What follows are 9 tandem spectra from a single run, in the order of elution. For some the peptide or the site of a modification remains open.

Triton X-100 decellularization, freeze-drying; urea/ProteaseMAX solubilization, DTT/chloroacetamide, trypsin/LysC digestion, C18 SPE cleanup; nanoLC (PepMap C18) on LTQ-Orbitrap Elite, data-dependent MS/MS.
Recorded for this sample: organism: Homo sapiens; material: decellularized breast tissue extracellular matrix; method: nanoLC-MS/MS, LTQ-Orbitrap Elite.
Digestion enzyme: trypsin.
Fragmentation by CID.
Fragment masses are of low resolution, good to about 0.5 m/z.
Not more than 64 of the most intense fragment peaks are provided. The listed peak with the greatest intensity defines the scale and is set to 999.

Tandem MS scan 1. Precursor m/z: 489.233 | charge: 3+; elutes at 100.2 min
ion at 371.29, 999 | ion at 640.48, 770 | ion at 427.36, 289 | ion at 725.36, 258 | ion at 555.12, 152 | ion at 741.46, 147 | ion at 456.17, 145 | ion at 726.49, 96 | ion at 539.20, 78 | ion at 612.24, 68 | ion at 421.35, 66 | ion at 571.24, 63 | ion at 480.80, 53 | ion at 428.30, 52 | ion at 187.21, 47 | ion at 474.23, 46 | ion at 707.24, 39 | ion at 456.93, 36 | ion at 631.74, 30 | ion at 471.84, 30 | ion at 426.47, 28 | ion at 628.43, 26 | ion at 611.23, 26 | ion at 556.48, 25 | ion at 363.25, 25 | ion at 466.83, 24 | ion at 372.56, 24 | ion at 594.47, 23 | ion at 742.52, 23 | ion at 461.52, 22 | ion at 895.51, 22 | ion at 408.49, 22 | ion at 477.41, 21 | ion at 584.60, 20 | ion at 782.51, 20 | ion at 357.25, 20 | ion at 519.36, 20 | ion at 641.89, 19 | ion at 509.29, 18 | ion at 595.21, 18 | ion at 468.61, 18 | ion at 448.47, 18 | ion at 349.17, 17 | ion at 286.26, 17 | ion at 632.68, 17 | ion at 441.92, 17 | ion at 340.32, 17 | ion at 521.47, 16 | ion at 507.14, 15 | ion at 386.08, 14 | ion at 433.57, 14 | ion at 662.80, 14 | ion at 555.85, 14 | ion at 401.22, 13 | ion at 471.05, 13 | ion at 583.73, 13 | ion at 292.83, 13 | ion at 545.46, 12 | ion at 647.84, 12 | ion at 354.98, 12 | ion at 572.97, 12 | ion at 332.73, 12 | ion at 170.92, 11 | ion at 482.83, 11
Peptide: GEP[+15.9949]GPTGLP[+15.9949]GPP[+15.9949]GER - moderate, 75%
Annotated peaks: 371.29 = y7++, 640.48 = y13++, 725.36 = b8, 555.12 = b6 or y11++, 741.46 = y7, 456.17 = y9++ or y4-H2O, 726.49 = b8 M+1, 612.24 = b7, 571.24 = y5, 187.21 = b2, 474.23 = y4, 628.43 = y6, 611.23 = y6-NH3, 742.52 = y7 M+1, 895.51 = b10

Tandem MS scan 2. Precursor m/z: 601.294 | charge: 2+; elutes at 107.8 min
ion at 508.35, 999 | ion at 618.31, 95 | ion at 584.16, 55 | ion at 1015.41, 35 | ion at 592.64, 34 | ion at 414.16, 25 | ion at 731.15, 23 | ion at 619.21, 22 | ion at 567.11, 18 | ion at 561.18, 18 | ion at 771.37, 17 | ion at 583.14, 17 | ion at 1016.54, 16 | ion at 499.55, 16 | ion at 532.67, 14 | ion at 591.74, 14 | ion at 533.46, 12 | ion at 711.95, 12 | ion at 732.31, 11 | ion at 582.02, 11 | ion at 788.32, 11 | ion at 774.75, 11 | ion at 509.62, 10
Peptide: GEP[+15.9949]GNIGFP[+15.9949]GPK - very weak, 35%
Annotated peaks: 508.35 = y10++, 618.31 = y6, 584.16 = b6, 1015.41 = y10, 414.16 = y4, 619.21 = y6 M+1, 561.18 = y5, 1016.54 = y10 M+1, 788.32 = b8

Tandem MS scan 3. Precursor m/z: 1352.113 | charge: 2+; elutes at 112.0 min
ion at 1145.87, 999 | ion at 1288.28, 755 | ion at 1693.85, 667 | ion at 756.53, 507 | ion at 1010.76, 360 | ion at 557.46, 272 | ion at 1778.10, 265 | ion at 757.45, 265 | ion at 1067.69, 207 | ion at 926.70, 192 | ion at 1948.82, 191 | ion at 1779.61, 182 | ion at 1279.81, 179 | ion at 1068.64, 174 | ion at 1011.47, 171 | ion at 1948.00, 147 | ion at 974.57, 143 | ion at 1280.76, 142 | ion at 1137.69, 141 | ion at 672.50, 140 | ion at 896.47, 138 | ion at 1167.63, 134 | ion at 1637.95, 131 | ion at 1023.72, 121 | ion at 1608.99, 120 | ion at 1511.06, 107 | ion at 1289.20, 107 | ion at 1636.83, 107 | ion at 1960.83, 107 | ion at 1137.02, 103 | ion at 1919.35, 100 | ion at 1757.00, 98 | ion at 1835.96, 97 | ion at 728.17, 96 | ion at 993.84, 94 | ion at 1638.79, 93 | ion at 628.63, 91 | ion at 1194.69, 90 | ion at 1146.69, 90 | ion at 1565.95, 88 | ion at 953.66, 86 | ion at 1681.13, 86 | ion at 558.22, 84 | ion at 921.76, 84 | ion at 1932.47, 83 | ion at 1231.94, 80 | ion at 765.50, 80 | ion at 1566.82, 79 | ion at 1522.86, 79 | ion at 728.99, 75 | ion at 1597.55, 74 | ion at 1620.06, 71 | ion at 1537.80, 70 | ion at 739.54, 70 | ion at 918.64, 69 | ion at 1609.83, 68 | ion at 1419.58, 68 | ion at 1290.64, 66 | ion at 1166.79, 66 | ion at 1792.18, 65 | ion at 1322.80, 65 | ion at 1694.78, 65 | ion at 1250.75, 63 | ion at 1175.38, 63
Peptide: GAP[+15.9949]GDRGEP[+15.9949]GPP[+15.9949]GPAGFAGPP[+15.9949]GADGQPGAK - moderate, 70%
Annotated peaks: 1145.87 = y25++, 1288.28 = y28++, 1693.85 = b19, 756.53 = b8, 1010.76 = y11, 557.46 = y6, 1778.10 = y20, 757.45 = b8 M+1, 1067.69 = y12, 926.70 = b10, 1948.82 = y22 M+1, 1068.64 = y12 M+1, 1948.00 = y22, 974.57 = y22++, 672.50 = y7, 1637.95 = b18 M+1, 1023.72 = b11, 1511.06 = y17, 1636.83 = b18, 1960.83 = b22, 1565.95 = b17, 1681.13 = y19, 1231.94 = y27++, 1566.82 = b17 M+1, 1620.06 = b18-NH3, 1537.80 = a17, 739.54 = b8-NH3, 1290.64 = b14, 1166.79 = b26++, 1694.78 = b19 M+1

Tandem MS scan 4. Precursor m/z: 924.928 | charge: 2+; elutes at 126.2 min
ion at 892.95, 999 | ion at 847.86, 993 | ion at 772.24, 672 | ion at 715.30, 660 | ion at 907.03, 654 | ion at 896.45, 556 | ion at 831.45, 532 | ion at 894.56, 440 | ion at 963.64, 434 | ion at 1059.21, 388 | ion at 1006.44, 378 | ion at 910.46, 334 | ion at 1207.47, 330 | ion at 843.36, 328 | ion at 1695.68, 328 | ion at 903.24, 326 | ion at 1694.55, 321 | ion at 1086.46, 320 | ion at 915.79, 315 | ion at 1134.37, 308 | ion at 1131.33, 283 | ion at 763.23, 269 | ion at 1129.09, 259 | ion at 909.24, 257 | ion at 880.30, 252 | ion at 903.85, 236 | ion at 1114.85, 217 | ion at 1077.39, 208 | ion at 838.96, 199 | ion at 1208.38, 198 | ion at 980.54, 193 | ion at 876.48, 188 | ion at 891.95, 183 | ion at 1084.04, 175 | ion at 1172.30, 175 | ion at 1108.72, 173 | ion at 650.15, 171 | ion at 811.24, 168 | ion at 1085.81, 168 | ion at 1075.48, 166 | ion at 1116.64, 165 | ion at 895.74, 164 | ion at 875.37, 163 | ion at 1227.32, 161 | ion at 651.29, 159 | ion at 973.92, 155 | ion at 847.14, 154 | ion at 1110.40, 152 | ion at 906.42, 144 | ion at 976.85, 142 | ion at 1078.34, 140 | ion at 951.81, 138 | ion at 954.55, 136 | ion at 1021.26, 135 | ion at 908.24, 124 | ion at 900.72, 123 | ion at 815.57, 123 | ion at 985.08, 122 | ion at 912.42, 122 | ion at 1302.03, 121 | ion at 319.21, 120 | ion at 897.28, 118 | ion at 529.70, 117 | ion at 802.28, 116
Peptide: unassigned

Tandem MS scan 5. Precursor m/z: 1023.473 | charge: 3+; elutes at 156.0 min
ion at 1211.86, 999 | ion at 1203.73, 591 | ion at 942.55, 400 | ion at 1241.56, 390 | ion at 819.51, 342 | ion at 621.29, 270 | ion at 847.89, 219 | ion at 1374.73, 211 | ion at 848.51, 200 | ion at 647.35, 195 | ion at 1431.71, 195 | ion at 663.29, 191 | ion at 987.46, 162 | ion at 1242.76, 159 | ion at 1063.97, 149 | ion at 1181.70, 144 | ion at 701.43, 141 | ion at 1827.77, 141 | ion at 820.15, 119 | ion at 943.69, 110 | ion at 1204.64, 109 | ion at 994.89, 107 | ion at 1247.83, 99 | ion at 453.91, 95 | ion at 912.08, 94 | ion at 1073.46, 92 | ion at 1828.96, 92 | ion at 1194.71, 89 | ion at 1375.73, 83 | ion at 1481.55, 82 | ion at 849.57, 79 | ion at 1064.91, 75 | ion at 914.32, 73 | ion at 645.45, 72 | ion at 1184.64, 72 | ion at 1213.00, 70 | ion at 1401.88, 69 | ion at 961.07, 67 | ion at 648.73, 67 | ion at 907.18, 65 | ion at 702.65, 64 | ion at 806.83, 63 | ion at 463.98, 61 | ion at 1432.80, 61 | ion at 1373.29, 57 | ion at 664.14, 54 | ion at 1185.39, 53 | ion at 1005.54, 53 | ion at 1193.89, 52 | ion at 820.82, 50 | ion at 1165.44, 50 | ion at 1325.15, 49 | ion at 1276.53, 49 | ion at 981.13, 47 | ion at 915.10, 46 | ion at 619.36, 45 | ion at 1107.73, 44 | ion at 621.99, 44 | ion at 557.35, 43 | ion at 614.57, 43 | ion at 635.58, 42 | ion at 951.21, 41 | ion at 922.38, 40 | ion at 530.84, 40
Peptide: GLPGPPGAP[+15.9949]GPQGFQGPP[+15.9949]GEP[+15.9949]GEP[+15.9949]GASGPMGPR - very weak, 25% or GLP[+15.9949]GPPGAPGPQGFQGP[+15.9949]PGEP[+15.9949]GEP[+15.9949]GASGPMGPR - very weak, 5% or GLPGPP[+15.9949]GAPGPQGFQGP[+15.9949]PGEP[+15.9949]GEP[+15.9949]GASGPMGPR - very weak, 5%
These differ only in where the modification sits.
Annotated peaks (first sequence): 1211.86 = y25++, 942.55 = y10, 1241.56 = y13, 819.51 = y17++, 621.29 = y13++, 847.89 = y18++, 1374.73 = b15, 647.35 = b8, 1431.71 = b16, 1063.97 = b23++, 701.43 = y7, 1827.77 = b20, 943.69 = y10 M+1, 1247.83 = b28-H2O++, 912.08 = y19++, 1828.96 = b20 M+1, 1375.73 = b15 M+1, 1184.64 = b26++, 1432.80 = b16 M+1, 619.36 = a8, 557.35 = y5

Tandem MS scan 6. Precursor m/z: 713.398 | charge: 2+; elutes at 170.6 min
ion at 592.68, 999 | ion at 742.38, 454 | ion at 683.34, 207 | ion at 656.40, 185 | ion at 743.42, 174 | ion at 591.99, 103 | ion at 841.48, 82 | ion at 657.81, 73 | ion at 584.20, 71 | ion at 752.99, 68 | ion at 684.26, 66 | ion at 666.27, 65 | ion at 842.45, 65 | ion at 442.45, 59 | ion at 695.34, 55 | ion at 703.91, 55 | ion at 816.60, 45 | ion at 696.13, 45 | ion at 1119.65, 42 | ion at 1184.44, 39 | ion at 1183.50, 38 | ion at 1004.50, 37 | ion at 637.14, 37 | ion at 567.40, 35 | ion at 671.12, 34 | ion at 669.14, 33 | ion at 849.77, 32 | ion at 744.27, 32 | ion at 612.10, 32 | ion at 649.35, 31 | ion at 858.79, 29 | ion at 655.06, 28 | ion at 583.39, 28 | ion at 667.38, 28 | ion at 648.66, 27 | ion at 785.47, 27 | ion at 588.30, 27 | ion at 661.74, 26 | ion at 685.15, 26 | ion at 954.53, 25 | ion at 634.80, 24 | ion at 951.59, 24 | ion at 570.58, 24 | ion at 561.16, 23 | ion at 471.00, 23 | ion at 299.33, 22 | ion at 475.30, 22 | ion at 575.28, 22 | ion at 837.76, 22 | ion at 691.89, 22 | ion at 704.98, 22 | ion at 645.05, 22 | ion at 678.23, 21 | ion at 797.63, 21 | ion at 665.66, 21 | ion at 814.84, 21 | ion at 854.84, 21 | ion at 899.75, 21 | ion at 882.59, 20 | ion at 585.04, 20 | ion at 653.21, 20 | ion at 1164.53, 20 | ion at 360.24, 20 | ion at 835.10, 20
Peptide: AGLPNMVPGLTINK at M+1 - very strong, 98%
Modifications: none
Calculated mass: 1423.7857 Da
Bond coverage: 6 of 13
Annotated peaks: 592.68 = y11++, 742.38 = y7, 683.34 = b7, 743.42 = y7 M+1, 841.48 = y8, 584.20 = b6, 684.26 = b7 M+1, 666.27 = b7-NH3, 667.38 = b7-NH3 M+1, 588.30 = y5, 954.53 = y9-H2O, 475.30 = y4, 585.04 = b6 M+1, 1164.53 = b12

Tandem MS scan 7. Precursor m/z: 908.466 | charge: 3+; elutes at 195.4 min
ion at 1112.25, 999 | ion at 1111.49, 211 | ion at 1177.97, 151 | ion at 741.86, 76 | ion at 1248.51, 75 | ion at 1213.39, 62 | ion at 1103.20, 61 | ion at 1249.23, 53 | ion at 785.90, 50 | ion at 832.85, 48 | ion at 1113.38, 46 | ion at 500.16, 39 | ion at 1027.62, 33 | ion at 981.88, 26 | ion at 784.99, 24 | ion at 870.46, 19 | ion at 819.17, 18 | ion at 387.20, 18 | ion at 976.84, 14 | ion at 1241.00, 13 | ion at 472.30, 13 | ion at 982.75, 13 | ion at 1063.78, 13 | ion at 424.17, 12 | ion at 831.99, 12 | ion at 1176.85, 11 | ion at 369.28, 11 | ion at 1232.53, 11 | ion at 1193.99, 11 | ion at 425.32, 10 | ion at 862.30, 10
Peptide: ILAAMPATNYNGVIGNIAFDDKGDLK at M+2 - weak, 40% or ILAAMPATNYN[+0.9840]GVIGNIAFDDKGDLK at M+1 - very weak, 15%
Deamidation and a 13C precursor both add about 1 Da.
Annotated peaks (first sequence): 1111.49 = y21++, 1248.51 = y24++, 500.16 = b5, 1027.62 = y19++

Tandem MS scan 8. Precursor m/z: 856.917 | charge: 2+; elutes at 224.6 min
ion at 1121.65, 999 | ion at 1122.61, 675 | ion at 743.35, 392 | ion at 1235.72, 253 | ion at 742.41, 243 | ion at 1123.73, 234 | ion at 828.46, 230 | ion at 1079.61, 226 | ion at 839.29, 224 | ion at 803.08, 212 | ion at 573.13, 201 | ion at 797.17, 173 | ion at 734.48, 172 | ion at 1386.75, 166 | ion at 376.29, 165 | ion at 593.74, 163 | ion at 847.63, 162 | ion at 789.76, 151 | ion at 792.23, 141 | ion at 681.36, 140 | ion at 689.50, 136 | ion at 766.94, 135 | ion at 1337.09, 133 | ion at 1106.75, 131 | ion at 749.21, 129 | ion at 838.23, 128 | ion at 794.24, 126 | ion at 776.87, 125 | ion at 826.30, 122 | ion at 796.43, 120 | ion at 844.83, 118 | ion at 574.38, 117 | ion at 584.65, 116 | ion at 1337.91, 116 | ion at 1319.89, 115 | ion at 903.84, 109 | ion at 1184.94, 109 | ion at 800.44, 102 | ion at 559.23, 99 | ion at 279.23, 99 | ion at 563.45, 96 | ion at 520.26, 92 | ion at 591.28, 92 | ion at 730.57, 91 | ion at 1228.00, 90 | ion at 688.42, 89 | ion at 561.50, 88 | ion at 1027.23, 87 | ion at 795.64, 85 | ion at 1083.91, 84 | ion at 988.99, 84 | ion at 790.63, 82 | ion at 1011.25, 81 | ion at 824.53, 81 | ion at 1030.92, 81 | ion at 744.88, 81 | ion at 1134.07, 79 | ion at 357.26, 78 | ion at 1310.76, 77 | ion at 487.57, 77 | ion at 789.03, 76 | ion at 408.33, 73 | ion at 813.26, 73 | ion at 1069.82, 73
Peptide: DIFTNPDLFELEMK at M+1 - very strong, 99%
Modifications: none
Calculated mass: 1710.8175 Da
Bond coverage: 7 of 13
Annotated peaks: 1121.65 = y9, 1122.61 = y9 M+1, 1235.72 = y10, 742.41 = y12++, 376.29 = b3, 847.63 = precursor-H2O++, 796.43 = y6, 574.38 = b5-NH3, 563.45 = a5, 520.26 = y4, 591.28 = b5, 688.42 = b6, 561.50 = y9++

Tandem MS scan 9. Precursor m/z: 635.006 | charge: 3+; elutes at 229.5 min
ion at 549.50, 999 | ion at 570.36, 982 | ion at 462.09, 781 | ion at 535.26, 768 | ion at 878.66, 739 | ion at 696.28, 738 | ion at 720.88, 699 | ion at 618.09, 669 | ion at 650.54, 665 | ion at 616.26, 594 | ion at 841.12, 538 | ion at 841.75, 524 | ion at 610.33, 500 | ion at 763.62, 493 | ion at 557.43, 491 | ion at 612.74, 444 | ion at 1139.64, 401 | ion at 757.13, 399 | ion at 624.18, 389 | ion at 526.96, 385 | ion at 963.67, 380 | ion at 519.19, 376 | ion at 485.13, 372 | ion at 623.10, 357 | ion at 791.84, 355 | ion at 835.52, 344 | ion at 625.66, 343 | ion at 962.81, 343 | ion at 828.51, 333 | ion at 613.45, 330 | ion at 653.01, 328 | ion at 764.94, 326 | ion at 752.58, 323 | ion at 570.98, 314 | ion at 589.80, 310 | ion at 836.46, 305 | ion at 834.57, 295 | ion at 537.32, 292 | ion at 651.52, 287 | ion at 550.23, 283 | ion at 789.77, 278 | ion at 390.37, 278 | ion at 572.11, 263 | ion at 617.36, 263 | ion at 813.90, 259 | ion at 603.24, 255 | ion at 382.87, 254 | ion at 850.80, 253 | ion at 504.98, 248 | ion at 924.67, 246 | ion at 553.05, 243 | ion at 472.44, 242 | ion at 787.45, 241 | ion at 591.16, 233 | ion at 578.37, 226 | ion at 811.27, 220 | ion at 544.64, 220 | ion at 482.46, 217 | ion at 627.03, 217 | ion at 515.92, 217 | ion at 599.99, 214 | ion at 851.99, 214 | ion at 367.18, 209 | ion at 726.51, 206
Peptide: AEQALNVTLQAIMESVGK at M+1 - strong, 85%
Modifications: none
Calculated mass: 1900.9928 Da
Bond coverage: 8 of 17
Annotated peaks: 570.36 = b11++, 535.26 = b10++, 878.66 = b17++, 650.54 = y6, 763.62 = y7, 1139.64 = b11, 757.13 = b14++, 519.19 = y5, 834.57 = y8, 651.52 = y6 M+1, 390.37 = y4, 787.45 = y15++, 627.03 = b12++, 726.51 = b7